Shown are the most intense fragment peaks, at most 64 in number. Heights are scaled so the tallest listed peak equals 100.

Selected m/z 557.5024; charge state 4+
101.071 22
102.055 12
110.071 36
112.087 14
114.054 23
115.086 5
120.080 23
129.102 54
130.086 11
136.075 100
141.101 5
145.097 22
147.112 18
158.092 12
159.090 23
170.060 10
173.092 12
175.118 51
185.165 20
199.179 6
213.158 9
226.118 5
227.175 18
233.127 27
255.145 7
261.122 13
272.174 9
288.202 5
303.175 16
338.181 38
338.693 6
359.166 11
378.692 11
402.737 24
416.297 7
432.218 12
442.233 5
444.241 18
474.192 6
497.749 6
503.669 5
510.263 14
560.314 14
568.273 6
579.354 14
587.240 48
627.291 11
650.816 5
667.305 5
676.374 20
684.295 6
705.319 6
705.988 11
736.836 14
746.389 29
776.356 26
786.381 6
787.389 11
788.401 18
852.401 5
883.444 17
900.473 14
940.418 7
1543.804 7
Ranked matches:
1) [+42.0106]-ADSRDPASDQMQHWKEQR (prob. 0.99)
Modifications: acetylation on the N-terminus
Elemental formula: C91H139N31O33S
Theoretical neutral mass: 2225.9872 Da
Intensity explained: 38%
Backbone bonds with an ion: 10 of 17
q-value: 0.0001
Source protein: Catalase (CAT, P04040)
Location: 2-19
Neutral mass: 2225.980 Da
Order not fixed by the main ion series: D2-D5, S8-Q12
Marked peaks:
* 101.071 = Imm-Q
* 102.055 = Imm-E
* 110.071 = Imm-H
* 112.087 = Imm-R-NH3
* 114.054 = b1
* 158.092 = y1-NH3
* 159.090 = Imm-W
* 175.118 = y1
* 303.175 = y2
* 359.166 = int. DSR
* 432.218 = y3
* 442.233 = y6++
* 474.192 = int. DSRD
* 497.749 = y7-NH3++
* 560.314 = y4
* 587.240 = b5
* 627.291 = y9-NH3++
* 684.295 = b6
* 705.319 = y17+++
* 736.836 = y11++
* 746.389 = y5
* 883.444 = y6

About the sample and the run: Organisms in this study: Mycobacterium tuberculosis and Homo sapiens. The sample: extract: FASP tryptic digest. The enzyme used for digestion was trypsin. Acquisition details: instrument Q Exactive, fragmentation HCD.